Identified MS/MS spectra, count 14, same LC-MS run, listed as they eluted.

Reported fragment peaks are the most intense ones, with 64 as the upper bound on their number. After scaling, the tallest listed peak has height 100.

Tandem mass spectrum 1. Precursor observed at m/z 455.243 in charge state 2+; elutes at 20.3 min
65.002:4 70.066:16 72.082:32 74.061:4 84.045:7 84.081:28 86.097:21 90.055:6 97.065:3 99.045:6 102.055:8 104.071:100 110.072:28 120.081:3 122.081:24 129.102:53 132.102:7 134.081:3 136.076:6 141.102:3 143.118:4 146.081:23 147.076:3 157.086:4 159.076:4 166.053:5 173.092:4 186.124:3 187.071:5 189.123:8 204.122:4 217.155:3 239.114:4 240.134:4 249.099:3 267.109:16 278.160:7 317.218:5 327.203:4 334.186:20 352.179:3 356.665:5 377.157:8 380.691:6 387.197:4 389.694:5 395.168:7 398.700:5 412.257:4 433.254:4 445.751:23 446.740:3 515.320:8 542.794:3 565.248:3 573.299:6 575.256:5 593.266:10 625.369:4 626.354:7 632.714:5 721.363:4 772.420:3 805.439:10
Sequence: HEQPTKGL
Estimated probability: 0.99
Other candidates: none close
Explained intensity: 35% | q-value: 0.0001 | Measured neutral mass: 908.471 Da
Fragment assignments: 110.072 is Imm-H | 84.081 is Imm-K-NH3 | 86.097 is Imm-L/I | 70.066 is Imm-P | 267.109 is b2 | 593.266 is b5 | 377.157 is b3-H2O | 189.123 is y2 | 515.320 is y5 | 102.055 is Imm-E | 84.045 is Imm-E-H2O | 395.168 is b3 | 132.102 is y1 | 626.354 is y6-NH3 | 380.691 is b7-H2O^2 | 317.218 is y3 | 575.256 is b5-H2O | 389.694 is b7^2 | 625.369 is y6-H2O | 74.061 is Imm-T | 239.114 is a2 | 721.363 is b6 | 327.203 is internal-PTK | 249.099 is b2-H2O | 772.420 is y7 | 352.179 is b6-H2O^2

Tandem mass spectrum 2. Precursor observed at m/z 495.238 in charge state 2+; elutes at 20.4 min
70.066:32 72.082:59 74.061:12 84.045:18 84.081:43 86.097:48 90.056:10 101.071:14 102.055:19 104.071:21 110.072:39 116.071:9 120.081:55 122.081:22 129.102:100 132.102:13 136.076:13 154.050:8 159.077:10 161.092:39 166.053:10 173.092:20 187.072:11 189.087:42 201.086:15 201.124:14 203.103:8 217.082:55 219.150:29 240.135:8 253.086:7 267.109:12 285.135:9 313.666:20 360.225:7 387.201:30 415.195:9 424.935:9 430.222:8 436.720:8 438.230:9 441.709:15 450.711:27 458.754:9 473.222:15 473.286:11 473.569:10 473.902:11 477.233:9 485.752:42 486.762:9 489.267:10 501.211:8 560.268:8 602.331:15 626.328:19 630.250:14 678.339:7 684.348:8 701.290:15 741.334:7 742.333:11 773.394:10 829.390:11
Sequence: SEFHEAKAA
Estimated probability: 0.99
Other candidates: none close
Explained intensity: 42% | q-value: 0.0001 | Measured neutral mass: 988.461 Da
Fragment assignments: 217.082 is b2 | 120.081 is Imm-F | 84.081 is Imm-K-NH3 | 189.087 is a2 | 110.072 is Imm-H | 161.092 is y2 | 387.201 is y7^2 | 450.711 is b8^2 | 313.666 is y6^2 | 626.328 is y6 | 102.055 is Imm-E | 84.045 is Imm-E-H2O | 441.709 is b8-H2O^2 | 701.290 is b6 | 630.250 is b5 | 829.390 is b7 | 90.056 is y1 | 773.394 is y7 | 489.267 is y5 | 415.195 is b7^2 | 501.211 is b4 | 360.225 is y4

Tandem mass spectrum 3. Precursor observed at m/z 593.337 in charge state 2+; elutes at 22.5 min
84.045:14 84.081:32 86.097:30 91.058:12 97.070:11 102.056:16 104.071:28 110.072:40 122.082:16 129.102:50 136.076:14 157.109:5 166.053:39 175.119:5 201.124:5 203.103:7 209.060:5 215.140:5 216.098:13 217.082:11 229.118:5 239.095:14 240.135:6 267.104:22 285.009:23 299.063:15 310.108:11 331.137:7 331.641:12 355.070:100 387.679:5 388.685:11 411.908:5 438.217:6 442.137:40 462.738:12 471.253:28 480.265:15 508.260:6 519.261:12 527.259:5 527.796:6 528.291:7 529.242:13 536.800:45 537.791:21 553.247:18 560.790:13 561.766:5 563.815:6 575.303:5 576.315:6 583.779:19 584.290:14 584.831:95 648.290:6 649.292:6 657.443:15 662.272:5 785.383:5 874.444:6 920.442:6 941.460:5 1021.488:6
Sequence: RENEQKRIL
Estimated probability: 0.90
Other candidates: none close
Explained intensity: 25% | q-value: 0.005 | Measured neutral mass: 1184.659 Da
Fragment assignments: 584.831 is prec-NH3^2 | 84.081 is Imm-K-NH3 | 86.097 is Imm-L/I | 471.253 is b7^2 | 102.056 is Imm-E | 657.443 is y5 | 84.045 is Imm-E-H2O | 529.242 is b4 | 462.738 is b7-NH3^2 | 527.796 is b8^2 | 785.383 is b6

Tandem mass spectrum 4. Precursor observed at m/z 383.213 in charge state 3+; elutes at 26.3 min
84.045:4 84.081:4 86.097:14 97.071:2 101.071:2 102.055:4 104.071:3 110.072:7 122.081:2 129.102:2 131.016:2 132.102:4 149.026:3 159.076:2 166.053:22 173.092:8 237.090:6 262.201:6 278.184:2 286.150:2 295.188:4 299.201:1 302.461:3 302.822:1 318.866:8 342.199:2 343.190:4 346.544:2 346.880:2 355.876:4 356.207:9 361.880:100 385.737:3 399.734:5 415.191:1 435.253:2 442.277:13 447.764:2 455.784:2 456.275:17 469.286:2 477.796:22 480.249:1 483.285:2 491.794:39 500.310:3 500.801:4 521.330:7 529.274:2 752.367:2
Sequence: REKDRLLAM(+15.99)
Estimated probability: 0.99
Other candidates: none close
Explained intensity: 63% | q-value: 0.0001 | Measured neutral mass: 1146.617 Da
Fragment assignments: 361.880 is prec-CH4SO^3 | 491.794 is b8^2 | 166.053 is y1 | 456.275 is b7^2 | 86.097 is Imm-L/I | 173.092 is y2-CH4SO | 237.090 is y2 | 399.734 is b6^2 | 84.081 is Imm-K-NH3 | 84.045 is Imm-E-H2O | 102.055 is Imm-E | 343.190 is b5^2 | 529.274 is b4 | 483.285 is b8-NH3^2 | 286.150 is b2 | 447.764 is b7-NH3^2

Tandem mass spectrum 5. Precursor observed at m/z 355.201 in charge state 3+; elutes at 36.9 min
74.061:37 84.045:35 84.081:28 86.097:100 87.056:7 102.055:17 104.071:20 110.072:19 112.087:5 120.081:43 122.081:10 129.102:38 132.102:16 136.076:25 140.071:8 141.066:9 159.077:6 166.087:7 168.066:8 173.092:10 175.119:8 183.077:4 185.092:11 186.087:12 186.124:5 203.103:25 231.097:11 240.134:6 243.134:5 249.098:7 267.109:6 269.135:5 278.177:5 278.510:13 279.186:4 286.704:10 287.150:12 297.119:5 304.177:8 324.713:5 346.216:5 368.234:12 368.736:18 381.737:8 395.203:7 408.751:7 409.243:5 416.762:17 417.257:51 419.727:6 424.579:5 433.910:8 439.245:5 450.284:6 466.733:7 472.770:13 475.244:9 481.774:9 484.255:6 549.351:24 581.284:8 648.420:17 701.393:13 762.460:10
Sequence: TEANVVRKF
Estimated probability: 0.99
Other candidates: none close
Explained intensity: 41% | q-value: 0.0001 | Measured neutral mass: 1062.581 Da
Fragment assignments: 417.257 is y7^2 | 120.081 is Imm-F | 74.061 is a1 | 84.045 is Imm-E-H2O | 84.081 is Imm-K-NH3 | 203.103 is a2 | 549.351 is y4 | 102.055 is Imm-E | 648.420 is y5 | 472.770 is y8-H2O^2 | 231.097 is b2 | 762.460 is y6 | 481.774 is y8^2 | 381.737 is y6^2 | 87.056 is Imm-N | 166.087 is y1 | 450.284 is y3 | 112.087 is Imm-R-NH3 | 324.713 is y5^2

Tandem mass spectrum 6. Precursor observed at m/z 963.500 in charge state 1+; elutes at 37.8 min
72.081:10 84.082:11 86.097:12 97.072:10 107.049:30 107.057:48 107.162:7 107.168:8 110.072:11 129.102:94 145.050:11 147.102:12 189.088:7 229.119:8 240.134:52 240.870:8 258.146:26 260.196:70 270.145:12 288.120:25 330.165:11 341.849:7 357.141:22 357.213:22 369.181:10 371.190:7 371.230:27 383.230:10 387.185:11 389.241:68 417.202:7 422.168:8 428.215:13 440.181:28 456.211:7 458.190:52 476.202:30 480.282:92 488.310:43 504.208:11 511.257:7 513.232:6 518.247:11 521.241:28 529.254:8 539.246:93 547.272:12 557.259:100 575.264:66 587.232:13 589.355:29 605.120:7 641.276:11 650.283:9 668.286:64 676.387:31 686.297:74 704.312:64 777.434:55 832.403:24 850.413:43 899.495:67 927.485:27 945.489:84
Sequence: GETSTVEKL
Estimated probability: 0.99
Other candidates: none close
Explained intensity: 55% | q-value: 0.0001 | Measured neutral mass: 962.493 Da
Fragment assignments: 557.259 is b6-H2O | 945.489 is prec-H2O | 686.297 is b7-H2O | 260.196 is y2 | 389.241 is y3 | 575.264 is b6 | 704.312 is b7 | 777.434 is y7 | 458.190 is b5-H2O | 240.134 is internal-EK-H2O | 488.310 is y4 | 676.387 is y6 | 476.202 is b5 | 589.355 is y5 | 371.230 is y3-H2O | 258.146 is internal-EK | 288.120 is b3 | 832.403 is b8 | 357.213 is internal-VEK | 357.141 is b4-H2O | 547.272 is a6 | 86.097 is Imm-L/I | 84.082 is Imm-K-NH3 | 330.165 is internal-TVE | 72.081 is Imm-V | 229.119 is internal-VE | 189.088 is internal-TS

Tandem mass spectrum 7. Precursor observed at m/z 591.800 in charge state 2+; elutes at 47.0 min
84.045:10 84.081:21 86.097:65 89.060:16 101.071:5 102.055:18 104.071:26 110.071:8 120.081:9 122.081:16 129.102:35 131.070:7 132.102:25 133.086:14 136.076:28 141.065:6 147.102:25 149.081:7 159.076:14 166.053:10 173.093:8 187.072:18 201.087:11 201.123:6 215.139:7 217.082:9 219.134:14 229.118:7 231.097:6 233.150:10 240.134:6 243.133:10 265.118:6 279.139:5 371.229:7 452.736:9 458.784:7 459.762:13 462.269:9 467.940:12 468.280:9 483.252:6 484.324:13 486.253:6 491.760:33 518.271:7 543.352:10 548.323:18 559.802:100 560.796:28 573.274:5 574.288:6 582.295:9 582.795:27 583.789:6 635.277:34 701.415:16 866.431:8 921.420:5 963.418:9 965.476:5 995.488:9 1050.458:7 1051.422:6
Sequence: AEYRDIRLM(+15.99)
Estimated probability: 0.90
Other candidates: none close
Explained intensity: 45% | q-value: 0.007 | Measured neutral mass: 1181.585 Da
Fragment assignments: 559.802 is prec-CH4SO^2 | 86.097 is Imm-L/I | 635.277 is b5 | 491.760 is y7^2 | 136.076 is Imm-Y | 582.795 is prec-H2O^2 | 548.323 is y4 | 102.055 is Imm-E | 459.762 is y7-CH4SO^2 | 484.324 is y4-CH4SO | 201.087 is b2 | 166.053 is y1 | 84.045 is Imm-E-H2O | 452.736 is b7^2 | 173.093 is a2 | 215.139 is y2-CH4SO | 483.252 is y7-NH3^2 | 279.139 is y2

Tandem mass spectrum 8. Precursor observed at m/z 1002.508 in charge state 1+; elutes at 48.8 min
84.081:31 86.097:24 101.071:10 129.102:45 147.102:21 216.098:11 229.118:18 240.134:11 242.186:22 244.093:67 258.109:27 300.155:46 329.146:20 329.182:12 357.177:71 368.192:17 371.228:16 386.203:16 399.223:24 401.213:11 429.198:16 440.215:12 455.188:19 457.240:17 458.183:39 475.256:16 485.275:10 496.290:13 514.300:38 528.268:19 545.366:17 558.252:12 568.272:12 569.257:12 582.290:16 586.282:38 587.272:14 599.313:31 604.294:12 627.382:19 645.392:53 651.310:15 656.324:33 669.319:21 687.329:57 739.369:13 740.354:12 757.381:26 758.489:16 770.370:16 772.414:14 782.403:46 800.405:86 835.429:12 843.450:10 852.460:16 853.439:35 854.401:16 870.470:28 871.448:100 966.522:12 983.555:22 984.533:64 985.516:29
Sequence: VEAVEQNTL
Estimated probability: 0.99
Other candidates: none close
Explained intensity: 19% | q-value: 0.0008 | Measured neutral mass: 1001.501 Da
Fragment assignments: 300.155 is b3 | 586.282 is y5-H2O | 656.324 is b6 | 86.097 is Imm-L/I | 399.223 is b4 | 528.268 is b5 | 229.118 is b2 | 457.240 is y4-H2O | 475.256 is y4 | 371.228 is a4 | 770.370 is b7 | 587.272 is y5-NH3 | 329.182 is y3-H2O | 604.294 is y5 | 101.071 is Imm-Q

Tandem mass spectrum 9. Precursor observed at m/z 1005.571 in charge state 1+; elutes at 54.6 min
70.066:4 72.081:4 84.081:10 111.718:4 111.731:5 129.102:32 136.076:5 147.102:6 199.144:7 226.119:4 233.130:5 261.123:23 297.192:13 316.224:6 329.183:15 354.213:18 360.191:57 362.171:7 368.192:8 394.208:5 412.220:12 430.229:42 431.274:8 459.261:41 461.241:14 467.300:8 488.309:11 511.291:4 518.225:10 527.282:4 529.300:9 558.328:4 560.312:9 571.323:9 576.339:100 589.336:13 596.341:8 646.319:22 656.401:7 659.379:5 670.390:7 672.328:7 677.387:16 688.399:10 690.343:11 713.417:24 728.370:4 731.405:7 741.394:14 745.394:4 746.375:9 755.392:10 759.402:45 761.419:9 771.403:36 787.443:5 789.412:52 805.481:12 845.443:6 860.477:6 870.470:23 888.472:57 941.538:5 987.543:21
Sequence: AEKTPYVVV
Estimated probability: 0.90
Other candidates: none close
Explained intensity: 56% | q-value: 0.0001 | Measured neutral mass: 1004.564 Da
Fragment assignments: 576.339 is y5 | 360.191 is internal-PYV | 789.412 is b7 | 430.229 is b4 | 459.261 is internal-PYVV | 771.403 is b7-H2O | 870.470 is b8-H2O | 261.123 is internal-PY | 987.543 is prec-H2O | 677.387 is y6 | 329.183 is b3 | 461.241 is internal-TPYV | 805.481 is y7 | 412.220 is b4-H2O | 690.343 is b6 | 84.081 is Imm-K-NH3 | 761.419 is a7 | 362.171 is internal-TPY | 199.144 is y2-H2O | 672.328 is b6-H2O | 316.224 is y3 | 659.379 is y6-H2O | 136.076 is Imm-Y | 233.130 is internal-PY-CO | 527.282 is b5 | 70.066 is Imm-P | 72.081 is Imm-V
Probable co-eluting peptide: YEGPAKIEV, charge 1, m/z 1005.53; its peaks: 488.309 is y4 | 518.225 is b5 | 646.319 is b6 | 656.401 is y6 | 713.417 is y7 | 759.402 is b7

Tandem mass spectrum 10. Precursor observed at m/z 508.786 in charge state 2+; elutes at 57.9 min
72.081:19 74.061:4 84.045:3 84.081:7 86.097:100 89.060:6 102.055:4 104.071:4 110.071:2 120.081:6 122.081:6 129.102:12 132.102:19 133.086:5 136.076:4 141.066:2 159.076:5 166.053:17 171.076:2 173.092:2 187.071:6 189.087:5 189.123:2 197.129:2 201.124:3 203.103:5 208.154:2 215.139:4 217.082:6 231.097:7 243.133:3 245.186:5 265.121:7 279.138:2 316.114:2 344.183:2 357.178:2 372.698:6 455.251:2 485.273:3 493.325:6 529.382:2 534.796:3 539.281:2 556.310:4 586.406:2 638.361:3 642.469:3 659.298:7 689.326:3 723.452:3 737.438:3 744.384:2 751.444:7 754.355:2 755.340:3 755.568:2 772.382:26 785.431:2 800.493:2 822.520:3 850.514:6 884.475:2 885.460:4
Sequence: SEAKENLIL
Estimated probability: 0.95
Other candidates: none close
Explained intensity: 48% | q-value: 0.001 | Measured neutral mass: 1015.557 Da
Fragment assignments: 86.097 is Imm-L/I | 772.382 is b7 | 132.102 is y1 | 659.298 is b6 | 84.081 is Imm-K-NH3 | 217.082 is b2 | 189.087 is a2 | 245.186 is y2 | 102.055 is Imm-E | 885.460 is b8 | 84.045 is Imm-E-H2O | 485.273 is internal-KENL | 744.384 is a7 | 800.493 is y7 | 357.178 is internal-ENL

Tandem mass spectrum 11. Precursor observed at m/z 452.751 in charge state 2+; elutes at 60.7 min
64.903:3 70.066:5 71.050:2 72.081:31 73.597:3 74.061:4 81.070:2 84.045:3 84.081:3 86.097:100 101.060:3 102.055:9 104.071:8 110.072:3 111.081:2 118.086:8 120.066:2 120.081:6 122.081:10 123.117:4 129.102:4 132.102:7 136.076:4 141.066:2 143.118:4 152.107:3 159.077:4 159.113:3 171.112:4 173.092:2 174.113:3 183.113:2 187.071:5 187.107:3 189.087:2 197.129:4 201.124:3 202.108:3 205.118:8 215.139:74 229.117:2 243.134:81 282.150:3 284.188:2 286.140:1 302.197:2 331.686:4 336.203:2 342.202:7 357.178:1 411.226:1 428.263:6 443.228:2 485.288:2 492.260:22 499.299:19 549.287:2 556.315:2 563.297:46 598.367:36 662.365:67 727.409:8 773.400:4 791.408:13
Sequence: LEVAGRM(+15.99)L
Estimated probability: 0.99
Other candidates: none close
Explained intensity: 81% | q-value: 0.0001 | Measured neutral mass: 903.487 Da
Fragment assignments: 86.097 is Imm-L/I | 243.134 is b2 | 215.139 is a2 | 662.365 is y6 | 563.297 is y5 | 598.367 is y6-CH4SO | 72.081 is Imm-V | 492.260 is y4 | 499.299 is y5-CH4SO | 791.408 is y7 | 102.055 is Imm-E | 727.409 is y7-CH4SO | 342.202 is b3 | 132.102 is y1 | 428.263 is y4-CH4SO | 331.686 is y6^2 | 143.118 is internal-VA-CO | 171.112 is internal-VA | 773.400 is b7 | 282.150 is y5^2 | 201.124 is internal-EV-CO | 84.045 is Imm-E-H2O | 229.117 is internal-EV | 357.178 is internal-EVAG

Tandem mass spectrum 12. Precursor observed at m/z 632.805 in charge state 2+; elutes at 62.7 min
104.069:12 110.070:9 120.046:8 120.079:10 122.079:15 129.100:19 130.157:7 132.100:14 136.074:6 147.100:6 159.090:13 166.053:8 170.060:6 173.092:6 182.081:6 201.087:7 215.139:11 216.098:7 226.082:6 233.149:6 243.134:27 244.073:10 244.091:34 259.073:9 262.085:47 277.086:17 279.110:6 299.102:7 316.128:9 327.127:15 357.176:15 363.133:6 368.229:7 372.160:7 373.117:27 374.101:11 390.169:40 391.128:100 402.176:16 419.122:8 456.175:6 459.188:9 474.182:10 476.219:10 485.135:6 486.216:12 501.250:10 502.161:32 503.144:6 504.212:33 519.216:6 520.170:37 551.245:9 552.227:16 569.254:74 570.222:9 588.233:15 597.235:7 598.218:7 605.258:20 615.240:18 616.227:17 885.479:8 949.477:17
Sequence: WEAQDM(+15.99)RVTL
Estimated probability: 0.90
Other candidates: none close
Explained intensity: 8% | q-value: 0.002 | Measured neutral mass: 1263.595 Da
Fragment assignments: 949.477 is y8 | 132.100 is y1 | 159.090 is Imm-W | 215.139 is y2-H2O | 316.128 is b2 | 885.479 is y8-CH4SO | 233.149 is y2

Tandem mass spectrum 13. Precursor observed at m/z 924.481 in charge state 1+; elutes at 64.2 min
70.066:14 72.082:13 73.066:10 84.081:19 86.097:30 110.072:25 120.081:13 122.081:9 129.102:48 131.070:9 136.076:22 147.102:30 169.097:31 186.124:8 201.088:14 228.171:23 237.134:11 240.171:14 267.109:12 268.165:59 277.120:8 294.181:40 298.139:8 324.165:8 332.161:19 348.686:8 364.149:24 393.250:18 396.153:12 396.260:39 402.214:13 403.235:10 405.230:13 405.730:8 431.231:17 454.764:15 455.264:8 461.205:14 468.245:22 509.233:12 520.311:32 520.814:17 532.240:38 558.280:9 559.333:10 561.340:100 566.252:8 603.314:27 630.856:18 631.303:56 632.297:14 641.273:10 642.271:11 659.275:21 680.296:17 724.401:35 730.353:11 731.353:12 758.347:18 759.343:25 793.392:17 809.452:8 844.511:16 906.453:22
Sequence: AEYPAVKF
Estimated probability: 0.99
Other candidates: none close
Explained intensity: 45% | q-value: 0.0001 | Measured neutral mass: 923.474 Da
Fragment assignments: 561.340 is y5 | 268.165 is internal-PAV | 631.303 is b6 | 294.181 is y2 | 396.260 is internal-PAVK | 532.240 is b5 | 724.401 is y6 | 603.314 is a6 | 364.149 is b3 | 136.076 is Imm-Y | 84.081 is Imm-K-NH3 | 332.161 is internal-YPA | 393.250 is y3 | 431.231 is internal-YPAV | 70.066 is Imm-P | 201.088 is b2 | 461.205 is b4 | 72.082 is Imm-V | 120.081 is Imm-F

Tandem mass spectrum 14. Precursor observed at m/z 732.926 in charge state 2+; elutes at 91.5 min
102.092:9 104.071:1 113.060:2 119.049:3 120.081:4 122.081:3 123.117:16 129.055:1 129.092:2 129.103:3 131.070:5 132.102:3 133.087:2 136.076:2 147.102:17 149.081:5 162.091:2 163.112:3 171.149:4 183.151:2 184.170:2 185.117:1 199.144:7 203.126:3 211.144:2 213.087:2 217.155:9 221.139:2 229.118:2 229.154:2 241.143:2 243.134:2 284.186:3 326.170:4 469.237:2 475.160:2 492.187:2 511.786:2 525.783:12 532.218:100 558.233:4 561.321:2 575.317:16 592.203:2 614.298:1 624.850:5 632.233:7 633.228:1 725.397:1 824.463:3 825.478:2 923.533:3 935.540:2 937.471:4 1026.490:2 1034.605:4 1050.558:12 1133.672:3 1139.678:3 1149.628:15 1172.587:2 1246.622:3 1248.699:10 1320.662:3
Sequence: DPLPGRSDVLVVVV
Estimated probability: 0.90
Other candidates: none close
Explained intensity: 28% | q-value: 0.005 | Measured neutral mass: 1463.837 Da
Fragment assignments: 575.317 is b11^2 | 1149.628 is b11 | 1050.558 is b10 | 525.783 is b10^2 | 1248.699 is b12 | 217.155 is y2 | 199.144 is y2-H2O | 624.850 is b12^2 | 326.170 is b3 | 937.471 is b9 | 1139.678 is y11 | 213.087 is b2 | 469.237 is b9^2

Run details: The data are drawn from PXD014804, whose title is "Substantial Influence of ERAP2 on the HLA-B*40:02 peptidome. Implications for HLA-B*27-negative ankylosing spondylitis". Derived from Homo sapiens. Experimental condition: strain: HMy2.C1R transfected with HLA-B*40:02; material: B lymphoblastoid cells; extract: HLA class I-bound peptides (W6/32 immunoaffinity, acid elution). No protease was used to prepare these peptides. The instrument was Q Exactive, and the fragmentation method was HCD.